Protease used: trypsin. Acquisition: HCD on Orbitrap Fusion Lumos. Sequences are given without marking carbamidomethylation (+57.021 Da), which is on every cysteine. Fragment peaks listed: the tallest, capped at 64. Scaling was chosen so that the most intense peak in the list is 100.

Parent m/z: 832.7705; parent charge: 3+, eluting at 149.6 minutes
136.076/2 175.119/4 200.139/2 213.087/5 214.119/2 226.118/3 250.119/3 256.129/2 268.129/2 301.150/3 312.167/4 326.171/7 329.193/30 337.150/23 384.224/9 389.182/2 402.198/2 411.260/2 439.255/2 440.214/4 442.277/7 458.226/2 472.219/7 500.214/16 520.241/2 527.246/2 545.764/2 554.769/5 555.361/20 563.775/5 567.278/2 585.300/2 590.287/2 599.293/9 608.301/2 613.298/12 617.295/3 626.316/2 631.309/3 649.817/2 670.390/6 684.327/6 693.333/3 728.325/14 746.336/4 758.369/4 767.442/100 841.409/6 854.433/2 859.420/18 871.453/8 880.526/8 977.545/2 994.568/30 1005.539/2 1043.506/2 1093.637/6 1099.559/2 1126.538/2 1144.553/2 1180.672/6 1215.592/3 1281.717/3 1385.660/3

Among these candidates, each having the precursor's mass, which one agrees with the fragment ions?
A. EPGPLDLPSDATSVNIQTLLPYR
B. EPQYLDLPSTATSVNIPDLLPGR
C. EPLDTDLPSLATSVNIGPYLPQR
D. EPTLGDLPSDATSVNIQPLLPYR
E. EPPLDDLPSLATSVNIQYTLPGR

The answer is B, EPQYLDLPSTATSVNIPDLLPGR.

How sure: 99%
Fragment annotation: 175.119 -> y1; 329.193 -> y3; 442.277 -> y4; 555.361 -> y5; 670.390 -> y6; 767.442 -> y7; 384.224 -> y7 2+; 880.526 -> y8; 994.568 -> y9; 1093.637 -> y10; 1180.672 -> y11; 1281.717 -> y12; 631.309 -> b5; 746.336 -> b6; 859.420 -> b7; 1043.506 -> b9; 1144.553 -> b10; 1215.592 -> b11; 312.167 -> y3-NH3; 977.545 -> y9-NH3; 337.150 -> b3-H2O; 500.214 -> b4-H2O; 613.298 -> b5-H2O; 728.325 -> b6-H2O; 841.409 -> b7-H2O; 1126.538 -> b10-H2O; 1385.660 -> b13-H2O; 213.087 -> int PD; 214.119 -> int VN; 226.118 -> int PQ; 301.150 -> int SVN; 326.171 -> int DLP; 389.182 -> int PQY; 402.198 -> int TSVN; 439.255 -> int LDLP; 440.214 -> int NIPD; 458.226 -> int PSTAT; 520.241 -> int QYLD; 617.295 -> int PQYLD; 136.076 -> immonium Y